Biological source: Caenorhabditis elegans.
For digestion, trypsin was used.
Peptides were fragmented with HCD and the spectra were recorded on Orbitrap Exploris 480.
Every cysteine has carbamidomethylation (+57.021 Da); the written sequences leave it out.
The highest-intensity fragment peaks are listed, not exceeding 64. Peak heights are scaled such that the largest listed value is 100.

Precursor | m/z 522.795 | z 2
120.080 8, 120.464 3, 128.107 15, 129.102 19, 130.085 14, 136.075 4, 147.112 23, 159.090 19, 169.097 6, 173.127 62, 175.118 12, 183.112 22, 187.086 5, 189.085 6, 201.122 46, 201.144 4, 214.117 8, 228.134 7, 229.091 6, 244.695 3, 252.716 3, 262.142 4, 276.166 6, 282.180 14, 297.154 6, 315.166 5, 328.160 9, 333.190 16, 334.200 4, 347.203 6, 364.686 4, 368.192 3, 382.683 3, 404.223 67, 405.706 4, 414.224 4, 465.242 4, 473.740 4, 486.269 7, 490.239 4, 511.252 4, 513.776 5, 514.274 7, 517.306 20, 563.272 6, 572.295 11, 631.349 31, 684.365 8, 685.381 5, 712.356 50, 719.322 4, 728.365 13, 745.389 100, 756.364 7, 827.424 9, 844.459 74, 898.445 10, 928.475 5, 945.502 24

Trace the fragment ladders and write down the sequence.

Taking the precursor at m/z 522.795 with its charge of 2+, we get a neutral mass of 1043.575 Da.

With water plus a proton (19.018) as the starting point, the y ladder from the C-terminus reads:
y1 175.118: +156.100 = R
y2 276.166: +101.048 = T
y3 347.203: +71.037 = A
y4 404.223: +57.020 = G
y5 517.306: +113.083 = L/I
y6 631.349: +114.043 = N
y7 745.389: +114.040 = N
y8 844.459: +99.070 = V
y9 945.502: +101.043 = T
Final y -> MH+: 99.08 = V

Peptide: VTVNNIGATR | calculated mass: 1043.572 Da. The mass differences alone cannot distinguish L from I.

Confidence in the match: near certain
Peaks accounted for: 745.389 (y7), 844.459 (y8), 404.223 (y4), 173.127 (a2), 201.122 (b2), 631.349 (y6), 945.502 (y9), 183.112 (b2-H2O), 517.306 (y5), 282.180 (b3-H2O), 728.365 (y7-NH3), 175.118 (y1), 328.160 (internal-VNN), 214.117 (internal-VN), 514.274 (prec-NH3²⁺), 228.134 (internal-NI), 276.166 (y2), 347.203 (y3), 297.154 (internal-TVN-H2O), 229.091 (internal-NN), 928.475 (y9-NH3), 315.166 (internal-TVN), 364.686 (y7-NH3²⁺), 511.252 (b5-NH3), 414.224 (y8-NH3²⁺)